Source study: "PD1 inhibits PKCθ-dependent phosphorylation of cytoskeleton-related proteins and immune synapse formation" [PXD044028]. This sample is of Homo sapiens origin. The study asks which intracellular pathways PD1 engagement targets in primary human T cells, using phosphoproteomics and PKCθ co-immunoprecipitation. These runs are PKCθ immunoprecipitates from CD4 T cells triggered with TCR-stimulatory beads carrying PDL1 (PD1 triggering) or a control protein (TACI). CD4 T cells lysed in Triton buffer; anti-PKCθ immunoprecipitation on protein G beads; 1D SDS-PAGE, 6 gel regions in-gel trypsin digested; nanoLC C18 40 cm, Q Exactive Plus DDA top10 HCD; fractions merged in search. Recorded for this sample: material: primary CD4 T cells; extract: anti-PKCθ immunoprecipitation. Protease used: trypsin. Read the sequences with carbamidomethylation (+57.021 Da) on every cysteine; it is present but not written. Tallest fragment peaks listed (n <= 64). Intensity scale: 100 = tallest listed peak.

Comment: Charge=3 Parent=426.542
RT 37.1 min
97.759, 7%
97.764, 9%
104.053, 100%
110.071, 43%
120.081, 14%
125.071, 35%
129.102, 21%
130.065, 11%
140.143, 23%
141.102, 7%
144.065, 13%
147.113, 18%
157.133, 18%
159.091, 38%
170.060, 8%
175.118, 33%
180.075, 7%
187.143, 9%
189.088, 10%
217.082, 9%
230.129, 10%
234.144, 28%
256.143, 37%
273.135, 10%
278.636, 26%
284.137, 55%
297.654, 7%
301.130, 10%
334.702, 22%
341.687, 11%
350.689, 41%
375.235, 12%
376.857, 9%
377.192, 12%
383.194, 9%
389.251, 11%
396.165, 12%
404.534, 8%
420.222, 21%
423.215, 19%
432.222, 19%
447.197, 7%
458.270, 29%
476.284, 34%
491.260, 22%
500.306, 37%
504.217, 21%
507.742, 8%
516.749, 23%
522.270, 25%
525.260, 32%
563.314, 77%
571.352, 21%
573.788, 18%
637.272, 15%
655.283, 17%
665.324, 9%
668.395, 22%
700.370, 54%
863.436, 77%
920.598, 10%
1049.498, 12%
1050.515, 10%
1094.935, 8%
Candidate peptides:
#1 MPWYHSSLTR	99%
Intensity explained: 55% | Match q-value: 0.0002 | Protein match: Tyrosine-protein kinase ZAP-70 (ZAP70, P43403) | Protein positions: 161-170 | Taxon: Homo sapiens | Precursor neutral mass: 1276.604 Da | Order not shown by the fragments: L8-T9
Fragment ions: y1 at 175.118, y3 at 389.251, y4 at 476.284, y5 at 563.314, y6 at 700.370, y6++ at 350.689, y7 at 863.436, y7++ at 432.222, y8++ at 525.260, y9++ at 573.788, y4-H2O at 458.270, y4-NH3++ at 230.129, y6-H2O++ at 341.687, y7-H2O++ at 423.215, y8-NH3++ at 516.749, internal-PW-CO at 256.143, internal-YH-CO at 273.135, internal-PW at 284.137, internal-YH at 301.130, imm(M) at 104.053, imm(H) at 110.071, imm(W) at 159.091